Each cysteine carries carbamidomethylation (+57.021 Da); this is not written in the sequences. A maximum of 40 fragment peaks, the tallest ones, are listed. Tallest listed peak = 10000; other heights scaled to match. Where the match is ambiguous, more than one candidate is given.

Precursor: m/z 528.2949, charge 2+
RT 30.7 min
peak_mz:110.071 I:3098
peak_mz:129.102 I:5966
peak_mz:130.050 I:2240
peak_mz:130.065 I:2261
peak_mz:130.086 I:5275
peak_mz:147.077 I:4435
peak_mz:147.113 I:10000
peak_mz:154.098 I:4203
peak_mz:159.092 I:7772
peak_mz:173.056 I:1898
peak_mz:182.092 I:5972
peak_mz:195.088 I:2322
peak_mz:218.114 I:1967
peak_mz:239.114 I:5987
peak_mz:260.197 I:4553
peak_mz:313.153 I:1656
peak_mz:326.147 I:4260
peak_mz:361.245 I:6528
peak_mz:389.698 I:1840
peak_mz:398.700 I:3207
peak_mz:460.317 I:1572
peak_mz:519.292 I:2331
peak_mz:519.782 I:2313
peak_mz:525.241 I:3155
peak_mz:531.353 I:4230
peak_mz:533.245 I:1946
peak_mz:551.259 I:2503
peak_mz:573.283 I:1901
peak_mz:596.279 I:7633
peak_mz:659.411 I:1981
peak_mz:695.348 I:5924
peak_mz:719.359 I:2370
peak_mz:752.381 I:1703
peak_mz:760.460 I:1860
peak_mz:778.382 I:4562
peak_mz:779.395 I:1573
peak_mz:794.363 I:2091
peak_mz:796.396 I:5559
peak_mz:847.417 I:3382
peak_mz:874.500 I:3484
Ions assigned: no ion series assigned
Proposed peptide: unassigned
Neutral mass: 1054.575 Da

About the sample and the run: Organisms in this study: Ramazzottius varieornatus and Hypsibius exemplaris. Experimental condition: material: storage cells; treatment: starved 48 h. Enzyme used for proteolysis: trypsin. Instrument: Orbitrap Exploris 480 (fragmentation by HCD).